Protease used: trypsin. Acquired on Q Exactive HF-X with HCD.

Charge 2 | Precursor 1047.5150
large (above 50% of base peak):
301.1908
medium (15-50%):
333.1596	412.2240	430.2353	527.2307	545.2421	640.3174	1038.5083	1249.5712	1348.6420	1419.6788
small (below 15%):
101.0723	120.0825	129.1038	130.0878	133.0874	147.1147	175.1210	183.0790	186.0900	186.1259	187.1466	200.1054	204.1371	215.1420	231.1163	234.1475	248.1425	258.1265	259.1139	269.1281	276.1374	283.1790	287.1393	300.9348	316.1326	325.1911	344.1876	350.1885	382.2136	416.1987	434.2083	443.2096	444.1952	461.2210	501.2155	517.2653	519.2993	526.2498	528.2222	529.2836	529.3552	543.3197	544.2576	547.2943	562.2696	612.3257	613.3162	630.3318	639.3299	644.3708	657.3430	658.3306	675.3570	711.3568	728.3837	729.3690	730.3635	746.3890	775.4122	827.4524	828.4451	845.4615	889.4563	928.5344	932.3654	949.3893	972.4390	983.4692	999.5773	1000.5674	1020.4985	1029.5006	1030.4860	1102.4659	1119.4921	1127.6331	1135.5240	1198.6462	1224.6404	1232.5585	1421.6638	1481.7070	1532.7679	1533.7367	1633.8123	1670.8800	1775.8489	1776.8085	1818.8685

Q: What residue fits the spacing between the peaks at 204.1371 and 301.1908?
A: The residue matching the gap of 97.0537 is proline (P), residue mass 97.0528.

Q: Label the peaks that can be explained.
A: 147.11 (y1) | 204.14 (y2) | 301.19 (y3) | 430.24 (y4) | 543.32 (y5) | 644.37 (y6) | 775.41 (y7) | 889.46 (y8) | 1020.50 (y9) | 1135.52 (y10) | 1249.57 (y11) | 1348.64 (y12) | 1419.68 (y13) | 1532.77 (y14) | 1633.81 (y15) | 276.14 (b2) | 333.16 (b3) | 461.22 (b4) | 562.27 (b5) | 675.36 (b6) | 746.39 (b7) | 845.46 (b8) | 129.10 (y1-H2O) | 130.09 (y1-NH3) | 186.13 (y2-H2O) | 283.18 (y3-H2O) | 412.22 (y4-H2O) | 258.13 (b2-H2O) | 259.11 (b2-NH3) | 316.13 (b3-NH3) | 443.21 (b4-H2O) | 444.20 (b4-NH3) | 544.26 (b5-H2O) | 545.24 (b5-NH3) | 657.34 (b6-H2O) | 658.33 (b6-NH3) | 728.38 (b7-H2O) | 729.37 (b7-NH3) | 827.45 (b8-H2O) | 1776.81 (b16-NH3) | 101.07 (a1) | 248.14 (a2) | 1038.51 (parent-H2O²⁺) | 186.09 (int. GQ) | 187.15 (int. TI-CO) | 215.14 (int. TI) | 269.13 (int. GQT-H2O) | 287.14 (int. GQT) | 344.19 (int. TLE) | 434.21 (int. FGQT) | 120.08 (immonium F)

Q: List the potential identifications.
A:
1. QFGQTIAVNDMNMTLEPGK (prob. 99%)

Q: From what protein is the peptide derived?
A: ABC transporter ATP-binding protein (KIJ07_03330, A0ABS7V2U9, Leuconostoc gelidum), residues 10 to 28; the same sequence is also encoded elsewhere (other genes: 1).